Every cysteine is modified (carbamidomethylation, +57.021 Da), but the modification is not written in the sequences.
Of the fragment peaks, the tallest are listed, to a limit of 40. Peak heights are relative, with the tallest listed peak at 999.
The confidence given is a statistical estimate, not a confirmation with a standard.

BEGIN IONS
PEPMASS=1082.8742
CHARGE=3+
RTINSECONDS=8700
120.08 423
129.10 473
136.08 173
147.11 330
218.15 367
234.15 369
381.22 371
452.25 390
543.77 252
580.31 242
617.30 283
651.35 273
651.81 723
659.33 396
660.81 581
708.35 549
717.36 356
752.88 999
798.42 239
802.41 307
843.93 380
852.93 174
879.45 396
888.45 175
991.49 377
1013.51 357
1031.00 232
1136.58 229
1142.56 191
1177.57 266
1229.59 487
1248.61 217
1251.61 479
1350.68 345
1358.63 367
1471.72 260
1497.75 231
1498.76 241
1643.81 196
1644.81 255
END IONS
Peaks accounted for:
b14++	752.88
b12-H2O++	651.81
b12++	660.81
b13-H2O++	708.35
y11	1229.59
y1-H2O	129.10
immonium F	120.08
b6	659.33
b17-H2O++	879.45
y4	452.25
b16-H2O++	843.93
y3	381.22
y2	218.15
y12	1358.63
y9	1013.51
b13++	717.36
y1	147.11
b15++	802.41
b11++	617.30
y6	651.35
y13	1471.72
y15 M+1	1644.81
b10++	543.77
y5	580.31
y7	798.42
y15	1643.81
y10	1142.56
b17++	888.45
b16++	852.93
immonium Y	136.08
Best candidate: SPSHLHPMAQFSIAVTALESESQFAQAYAK (very strong)
Modified residues: none
Chemical formula: C145H220N38O45S
Precursor mass error: +5.9 ppm
Share of listed intensity explained: 79%
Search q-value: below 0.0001
Protein: Citrate synthase (CIT1, A0A1D8PSH3)
Residues: 157-186
Precursor neutral mass: 3245.601 Da
Residues the ladder does not order: S1-H6, P7-Q10, S22-Q23

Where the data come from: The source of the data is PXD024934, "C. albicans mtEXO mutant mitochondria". Sample: Candida albicans. Sample details: material: isolated mitochondria; extract: FASP trypsin digest. Enzyme used for proteolysis: trypsin. Fragmentation: HCD; instrument: LTQ Orbitrap Elite.